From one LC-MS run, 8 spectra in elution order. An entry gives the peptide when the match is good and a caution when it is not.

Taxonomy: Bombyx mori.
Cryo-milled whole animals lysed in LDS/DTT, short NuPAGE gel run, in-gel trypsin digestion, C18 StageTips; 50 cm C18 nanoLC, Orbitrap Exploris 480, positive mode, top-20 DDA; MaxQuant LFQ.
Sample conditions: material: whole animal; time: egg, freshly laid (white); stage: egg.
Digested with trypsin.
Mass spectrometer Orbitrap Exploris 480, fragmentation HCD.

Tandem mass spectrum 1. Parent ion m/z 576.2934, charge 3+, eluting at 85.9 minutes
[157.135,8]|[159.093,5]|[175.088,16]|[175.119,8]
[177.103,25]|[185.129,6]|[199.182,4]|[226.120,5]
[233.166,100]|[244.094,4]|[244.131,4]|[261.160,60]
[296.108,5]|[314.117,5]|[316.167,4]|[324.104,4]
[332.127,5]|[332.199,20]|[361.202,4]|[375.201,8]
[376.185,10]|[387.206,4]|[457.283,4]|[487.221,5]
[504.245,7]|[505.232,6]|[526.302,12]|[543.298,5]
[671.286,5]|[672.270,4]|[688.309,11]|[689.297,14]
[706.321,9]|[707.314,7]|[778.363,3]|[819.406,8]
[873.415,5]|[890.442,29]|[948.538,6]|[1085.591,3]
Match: GFC(cam)YLHFFKPGPQK selected as M+1 60%
Explained peaks:
[157.135,8] "?"|[159.093,5] "?"|[175.088,16] "?"|[175.119,8] "?"
[177.103,25] "a(2)"|[185.129,6] "?"|[199.182,4] "?"|[226.120,5] "?"
[233.166,100] "?"|[244.094,4] "?"|[244.131,4] "?"|[261.160,60] "?"
[296.108,5] "?"|[314.117,5] "?"|[316.167,4] "?"|[324.104,4] "?"
[332.127,5] "?"|[332.199,20] "?"|[361.202,4] "?"|[375.201,8] "?"
[376.185,10] "?"|[387.206,4] "?"|[457.283,4] "?"|[487.221,5] "?"
[504.245,7] "?"|[505.232,6] "?"|[526.302,12] "y(5)"|[543.298,5] "y(9)^2"
[671.286,5] "?"|[672.270,4] "?"|[688.309,11] "?"|[689.297,14] "?"
[706.321,9] "?"|[707.314,7] "?"|[778.363,3] "?"|[819.406,8] "?"
[873.415,5] "?"|[890.442,29] "?"|[948.538,6] "y(8)"|[1085.591,3] "y(9)"

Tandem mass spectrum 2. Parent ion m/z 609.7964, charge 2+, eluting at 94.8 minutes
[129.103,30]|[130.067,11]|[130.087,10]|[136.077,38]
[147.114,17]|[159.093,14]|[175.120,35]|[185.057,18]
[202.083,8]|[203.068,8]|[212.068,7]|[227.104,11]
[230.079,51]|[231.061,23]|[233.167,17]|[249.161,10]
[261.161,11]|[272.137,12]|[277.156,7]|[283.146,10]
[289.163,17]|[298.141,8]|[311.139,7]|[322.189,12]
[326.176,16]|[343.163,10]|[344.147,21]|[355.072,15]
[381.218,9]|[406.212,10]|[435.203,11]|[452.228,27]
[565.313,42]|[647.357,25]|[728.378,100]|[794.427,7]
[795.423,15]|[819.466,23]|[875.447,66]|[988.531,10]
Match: DN(deam)LFYIYNR 95%
Calculated monoisotopic mass: 1217.5717 Da; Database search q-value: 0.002
Explained peaks:
[129.103,30] "?"|[130.067,11] "?"|[130.087,10] "?"|[136.077,38] "immonium Y"
[147.114,17] "?"|[159.093,14] "?"|[175.120,35] "y(1)"|[185.057,18] "?"
[202.083,8] "?"|[203.068,8] "a(2)"|[212.068,7] "?"|[227.104,11] "?"
[230.079,51] "?"|[231.061,23] "b(2)"|[233.167,17] "internal LF-28"|[249.161,10] "internal YI-28"
[261.161,11] "internal LF"|[272.137,12] "y(2)-17"|[277.156,7] "internal YI"|[283.146,10] "internal FY-28"
[289.163,17] "y(2)"|[298.141,8] "?"|[311.139,7] "internal FY"|[322.189,12] "?"
[326.176,16] "?"|[343.163,10] "?"|[344.147,21] "b(3)"|[355.072,15] "?"
[381.218,9] "?"|[406.212,10] "?"|[435.203,11] "y(3)-17"|[452.228,27] "y(3)"
[565.313,42] "y(4)"|[647.357,25] "?"|[728.378,100] "y(5)"|[794.427,7] "?"
[795.423,15] "?"|[819.466,23] "?"|[875.447,66] "y(6)"|[988.531,10] "y(7)"

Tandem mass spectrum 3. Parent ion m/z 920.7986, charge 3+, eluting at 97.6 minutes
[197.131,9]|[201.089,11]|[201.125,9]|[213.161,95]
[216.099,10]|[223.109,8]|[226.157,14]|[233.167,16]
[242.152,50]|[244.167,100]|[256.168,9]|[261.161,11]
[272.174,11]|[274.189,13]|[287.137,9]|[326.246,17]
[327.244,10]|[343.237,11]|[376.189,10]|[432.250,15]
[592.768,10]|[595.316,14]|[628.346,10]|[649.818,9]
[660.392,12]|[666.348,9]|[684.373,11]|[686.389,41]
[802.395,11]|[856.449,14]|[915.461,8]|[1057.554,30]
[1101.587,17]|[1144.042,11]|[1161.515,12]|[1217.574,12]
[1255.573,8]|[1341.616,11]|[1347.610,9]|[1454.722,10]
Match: IVIFDGESPDENKDVSSEGVDLAVPK selected as M+1 60%
Explained peaks:
[197.131,9] "?"|[201.089,11] "?"|[201.125,9] "?"|[213.161,95] "b(2)"
[216.099,10] "?"|[223.109,8] "?"|[226.157,14] "y(2)-18"|[233.167,16] "?"
[242.152,50] "?"|[244.167,100] "y(2)"|[256.168,9] "?"|[261.161,11] "?"
[272.174,11] "?"|[274.189,13] "?"|[287.137,9] "?"|[326.246,17] "b(3)"
[327.244,10] "?"|[343.237,11] "y(3)"|[376.189,10] "internal IFD"|[432.250,15] "?"
[592.768,10] "?"|[595.316,14] "?"|[628.346,10] "?"|[649.818,9] "?"
[660.392,12] "?"|[666.348,9] "?"|[684.373,11] "?"|[686.389,41] "?"
[802.395,11] "?"|[856.449,14] "?"|[915.461,8] "?"|[1057.554,30] "?"
[1101.587,17] "y(11)"|[1144.042,11] "y(22)^2"|[1161.515,12] "?"|[1217.574,12] "y(23)^2"
[1255.573,8] "?"|[1341.616,11] "?"|[1347.610,9] "?"|[1454.722,10] "?"

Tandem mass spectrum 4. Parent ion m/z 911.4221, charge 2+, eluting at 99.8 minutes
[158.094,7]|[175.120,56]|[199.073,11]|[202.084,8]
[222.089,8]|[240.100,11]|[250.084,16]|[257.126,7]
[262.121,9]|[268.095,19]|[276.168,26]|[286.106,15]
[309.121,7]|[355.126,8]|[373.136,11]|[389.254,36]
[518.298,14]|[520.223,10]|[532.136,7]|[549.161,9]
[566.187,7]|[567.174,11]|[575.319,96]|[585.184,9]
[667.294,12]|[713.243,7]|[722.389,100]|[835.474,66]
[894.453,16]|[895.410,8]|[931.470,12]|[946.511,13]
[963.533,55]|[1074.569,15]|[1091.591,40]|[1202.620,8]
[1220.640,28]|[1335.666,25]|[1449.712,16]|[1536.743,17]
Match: (ac)-ENSNDEQQLFGELTR 80%
Explained peaks:
[158.094,7] "y(1)-17"|[175.120,56] "y(1)"|[199.073,11] "?"|[202.084,8] "internal NS"
[222.089,8] "?"|[240.100,11] "?"|[250.084,16] "?"|[257.126,7] "internal QQ"
[262.121,9] "?"|[268.095,19] "b(2)-18"|[276.168,26] "y(2)"|[286.106,15] "b(2)"
[309.121,7] "?"|[355.126,8] "b(3)-18"|[373.136,11] "b(3)"|[389.254,36] "y(3)"
[518.298,14] "y(4)"|[520.223,10] "?"|[532.136,7] "?"|[549.161,9] "?"
[566.187,7] "?"|[567.174,11] "?"|[575.319,96] "y(5)"|[585.184,9] "b(5)-17"
[667.294,12] "?"|[713.243,7] "b(6)-18"|[722.389,100] "y(6)"|[835.474,66] "y(7)"
[894.453,16] "?"|[895.410,8] "?"|[931.470,12] "?"|[946.511,13] "y(8)-17"
[963.533,55] "y(8)"|[1074.569,15] "y(9)-17"|[1091.591,40] "y(9)"|[1202.620,8] "y(10)-18"
[1220.640,28] "y(10)"|[1335.666,25] "y(11)"|[1449.712,16] "y(12)"|[1536.743,17] "y(13)"

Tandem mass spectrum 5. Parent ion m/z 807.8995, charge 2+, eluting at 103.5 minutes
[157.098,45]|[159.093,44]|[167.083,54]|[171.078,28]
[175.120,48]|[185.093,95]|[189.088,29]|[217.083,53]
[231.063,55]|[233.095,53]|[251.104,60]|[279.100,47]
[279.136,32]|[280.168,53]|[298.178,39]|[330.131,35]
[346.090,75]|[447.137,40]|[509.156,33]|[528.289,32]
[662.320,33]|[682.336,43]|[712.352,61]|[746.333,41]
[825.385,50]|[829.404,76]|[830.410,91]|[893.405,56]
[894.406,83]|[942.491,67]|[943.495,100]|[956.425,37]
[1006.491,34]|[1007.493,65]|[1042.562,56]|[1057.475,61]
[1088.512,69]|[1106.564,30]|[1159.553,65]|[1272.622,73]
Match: SAPSLAGEATW(ox)SFFK 35%
Explained peaks:
[157.098,45] "?"|[159.093,44] "immonium W"|[167.083,54] "?"|[171.078,28] "?"
[175.120,48] "?"|[185.093,95] "?"|[189.088,29] "?"|[217.083,53] "?"
[231.063,55] "?"|[233.095,53] "?"|[251.104,60] "?"|[279.100,47] "?"
[279.136,32] "?"|[280.168,53] "?"|[298.178,39] "?"|[330.131,35] "?"
[346.090,75] "?"|[447.137,40] "?"|[509.156,33] "?"|[528.289,32] "y(4)"
[662.320,33] "?"|[682.336,43] "?"|[712.352,61] "y(5)-18"|[746.333,41] "?"
[825.385,50] "?"|[829.404,76] "?"|[830.410,91] "?"|[893.405,56] "?"
[894.406,83] "?"|[942.491,67] "?"|[943.495,100] "?"|[956.425,37] "?"
[1006.491,34] "?"|[1007.493,65] "?"|[1042.562,56] "?"|[1057.475,61] "?"
[1088.512,69] "y(9)"|[1106.564,30] "?"|[1159.553,65] "y(10)"|[1272.622,73] "y(11)"

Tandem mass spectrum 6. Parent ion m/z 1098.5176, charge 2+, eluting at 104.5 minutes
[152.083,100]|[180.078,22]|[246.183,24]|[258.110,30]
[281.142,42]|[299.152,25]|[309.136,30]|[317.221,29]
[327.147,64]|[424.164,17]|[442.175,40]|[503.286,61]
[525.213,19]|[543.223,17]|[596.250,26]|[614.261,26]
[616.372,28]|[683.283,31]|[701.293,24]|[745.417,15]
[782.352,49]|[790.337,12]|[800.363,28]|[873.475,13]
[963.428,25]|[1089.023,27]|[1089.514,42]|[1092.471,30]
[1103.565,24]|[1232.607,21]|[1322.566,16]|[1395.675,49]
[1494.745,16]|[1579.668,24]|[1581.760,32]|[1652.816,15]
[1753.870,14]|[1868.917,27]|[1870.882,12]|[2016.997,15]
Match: (carb)-HFDTASVYETEQEIGEAVK 80%
Explained peaks:
[152.083,100] "?"|[180.078,22] "?"|[246.183,24] "y(2)"|[258.110,30] "internal GEA"
[281.142,42] "?"|[299.152,25] "?"|[309.136,30] "?"|[317.221,29] "y(3)"
[327.147,64] "?"|[424.164,17] "?"|[442.175,40] "?"|[503.286,61] "y(5)"
[525.213,19] "?"|[543.223,17] "?"|[596.250,26] "?"|[614.261,26] "?"
[616.372,28] "y(6)"|[683.283,31] "?"|[701.293,24] "?"|[745.417,15] "y(7)"
[782.352,49] "?"|[790.337,12] "?"|[800.363,28] "?"|[873.475,13] "y(8)"
[963.428,25] "?"|[1089.023,27] "?"|[1089.514,42] "parent-18^2"|[1092.471,30] "?"
[1103.565,24] "y(10)"|[1232.607,21] "y(11)"|[1322.566,16] "?"|[1395.675,49] "y(12)"
[1494.745,16] "y(13)"|[1579.668,24] "?"|[1581.760,32] "?"|[1652.816,15] "y(15)"
[1753.870,14] "y(16)"|[1868.917,27] "?"|[1870.882,12] "?"|[2016.997,15] "?"

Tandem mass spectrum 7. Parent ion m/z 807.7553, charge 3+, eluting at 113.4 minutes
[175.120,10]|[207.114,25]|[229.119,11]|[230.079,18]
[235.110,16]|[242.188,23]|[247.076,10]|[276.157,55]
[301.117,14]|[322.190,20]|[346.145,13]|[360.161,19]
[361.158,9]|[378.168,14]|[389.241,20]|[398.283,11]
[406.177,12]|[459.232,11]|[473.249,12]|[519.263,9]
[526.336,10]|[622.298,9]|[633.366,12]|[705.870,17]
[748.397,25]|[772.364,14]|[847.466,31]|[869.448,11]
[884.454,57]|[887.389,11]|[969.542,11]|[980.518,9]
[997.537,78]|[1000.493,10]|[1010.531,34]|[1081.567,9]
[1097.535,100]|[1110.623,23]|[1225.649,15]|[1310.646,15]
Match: KLGVQNEDLIDNAYVDMLLKE selected as M+1 99%
Calculated monoisotopic mass: 2419.2305 Da; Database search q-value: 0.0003; Source protein: Adenylate cyclase (692922, Q2F5T9)
Explained peaks:
[175.120,10] "?"|[207.114,25] "internal AY-28"|[229.119,11] "internal DL"|[230.079,18] "internal DN"
[235.110,16] "internal AY"|[242.188,23] "b(2)"|[247.076,10] "internal DM"|[276.157,55] "y(2)"
[301.117,14] "internal DNA"|[322.190,20] "?"|[346.145,13] "internal VDM"|[360.161,19] "internal DML"
[361.158,9] "?"|[378.168,14] "internal YVD"|[389.241,20] "y(3)"|[398.283,11] "b(4)"
[406.177,12] "?"|[459.232,11] "internal VDML"|[473.249,12] "internal DMLL"|[519.263,9] "?"
[526.336,10] "b(5)"|[622.298,9] "?"|[633.366,12] "y(5)"|[705.870,17] "b(13)^2"
[748.397,25] "y(6)"|[772.364,14] "?"|[847.466,31] "y(7)"|[869.448,11] "?"
[884.454,57] "b(8)"|[887.389,11] "?"|[969.542,11] "a(9)"|[980.518,9] "b(9)-17"
[997.537,78] "b(9)"|[1000.493,10] "?"|[1010.531,34] "y(8)"|[1081.567,9] "y(9)"
[1097.535,100] "?"|[1110.623,23] "b(10)"|[1225.649,15] "b(11)"|[1310.646,15] "y(11)"

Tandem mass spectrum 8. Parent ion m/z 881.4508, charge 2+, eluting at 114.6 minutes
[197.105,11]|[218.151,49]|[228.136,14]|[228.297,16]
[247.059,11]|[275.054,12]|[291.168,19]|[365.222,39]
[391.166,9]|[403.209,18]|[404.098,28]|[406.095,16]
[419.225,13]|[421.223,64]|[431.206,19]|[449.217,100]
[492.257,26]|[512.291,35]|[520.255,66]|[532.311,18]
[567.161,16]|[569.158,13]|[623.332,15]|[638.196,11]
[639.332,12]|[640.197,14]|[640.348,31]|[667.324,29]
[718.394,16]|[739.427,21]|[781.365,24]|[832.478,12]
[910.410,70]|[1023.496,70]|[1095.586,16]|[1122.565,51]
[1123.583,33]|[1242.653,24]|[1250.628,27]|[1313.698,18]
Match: (pyro)-ELSHAFNEIVQFFAK 35%
Explained peaks:
[197.105,11] "?"|[218.151,49] "y(2)"|[228.136,14] "internal VQ"|[228.297,16] "?"
[247.059,11] "?"|[275.054,12] "?"|[291.168,19] "?"|[365.222,39] "y(3)"
[391.166,9] "internal FNE"|[403.209,18] "?"|[404.098,28] "?"|[406.095,16] "?"
[419.225,13] "?"|[421.223,64] "a(4)"|[431.206,19] "b(4)-18"|[449.217,100] "b(4)"
[492.257,26] "a(5)"|[512.291,35] "y(4)"|[520.255,66] "b(5)"|[532.311,18] "?"
[567.161,16] "?"|[569.158,13] "?"|[623.332,15] "?"|[638.196,11] "?"
[639.332,12] "a(6)"|[640.197,14] "?"|[640.348,31] "y(5)"|[667.324,29] "b(6)"
[718.394,16] "?"|[739.427,21] "?"|[781.365,24] "b(7)"|[832.478,12] "?"
[910.410,70] "b(8)"|[1023.496,70] "b(9)"|[1095.586,16] "y(9)"|[1122.565,51] "b(10)"
[1123.583,33] "?"|[1242.653,24] "y(10)"|[1250.628,27] "b(11)"|[1313.698,18] "y(11)"